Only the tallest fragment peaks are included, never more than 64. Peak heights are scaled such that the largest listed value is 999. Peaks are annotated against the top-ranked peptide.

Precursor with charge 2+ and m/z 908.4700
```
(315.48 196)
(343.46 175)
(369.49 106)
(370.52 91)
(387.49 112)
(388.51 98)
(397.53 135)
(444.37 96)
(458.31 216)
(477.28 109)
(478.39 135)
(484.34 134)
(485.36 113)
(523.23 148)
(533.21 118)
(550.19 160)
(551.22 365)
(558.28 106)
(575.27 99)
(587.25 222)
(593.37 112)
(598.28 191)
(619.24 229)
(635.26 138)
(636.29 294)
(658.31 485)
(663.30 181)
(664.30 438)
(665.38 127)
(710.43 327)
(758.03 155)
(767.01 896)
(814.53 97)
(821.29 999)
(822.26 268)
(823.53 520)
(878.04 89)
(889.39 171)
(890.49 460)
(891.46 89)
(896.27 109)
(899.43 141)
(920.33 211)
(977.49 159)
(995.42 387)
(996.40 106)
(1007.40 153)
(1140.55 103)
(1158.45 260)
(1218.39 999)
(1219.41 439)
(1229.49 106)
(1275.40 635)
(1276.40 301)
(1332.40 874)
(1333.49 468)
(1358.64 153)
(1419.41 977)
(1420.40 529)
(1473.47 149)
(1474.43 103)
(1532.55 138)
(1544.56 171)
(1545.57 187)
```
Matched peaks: 458.31 -> y4+, 484.34 -> b5+, 523.23 -> b6-H2O+, 587.25 -> y5+, 598.28 -> b7+, 658.31 -> y6+, 710.43 -> y14++, 767.01 -> y15++, 821.29 -> y7+, 822.26 -> y7+ isotope, 823.53 -> y16++, 896.27 -> b10+, 899.43 -> precursor-H2O++, 920.33 -> y8+, 977.49 -> b11-H2O+, 995.42 -> b11+, 996.40 -> b11+ isotope, 1007.40 -> y9+, 1140.55 -> b12-H2O+, 1158.45 -> b12+, 1218.39 -> y11+, 1219.41 -> y11+ isotope, 1229.49 -> b13+, 1275.40 -> y12+, 1276.40 -> y12+ isotope, 1332.40 -> y13+, 1333.49 -> y13+ isotope, 1358.64 -> b14+, 1419.41 -> y14+, 1420.40 -> y14+ isotope, 1473.47 -> b15+, 1474.43 -> b15+ isotope, 1532.55 -> y15+, 1544.56 -> b16+, 1545.57 -> b16+ isotope
Rank 1: AVIISGGPNSVYAEDAPR
Assignment confidence: 99%
Modifications: none; Calculated mass: 1814.9163 Da; Share of listed intensity explained: 72%; Bonds covered: 14 of 17; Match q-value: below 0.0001; Species: Bemisia tabaci; Neutral mass: 1814.925 Da; Order not fixed by the main ion series: A1-V2, P8-N9, P17-R18

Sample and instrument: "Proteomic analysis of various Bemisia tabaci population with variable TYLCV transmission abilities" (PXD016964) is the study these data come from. The sample originates from Bemisia tabaci. Recorded for this sample: material: whole adult insects; medium: cotton seedlings. The proteins were cleaved with trypsin. Recorded on LTQ Orbitrap Velos. Fragment masses are of low resolution, good to about 0.5 m/z.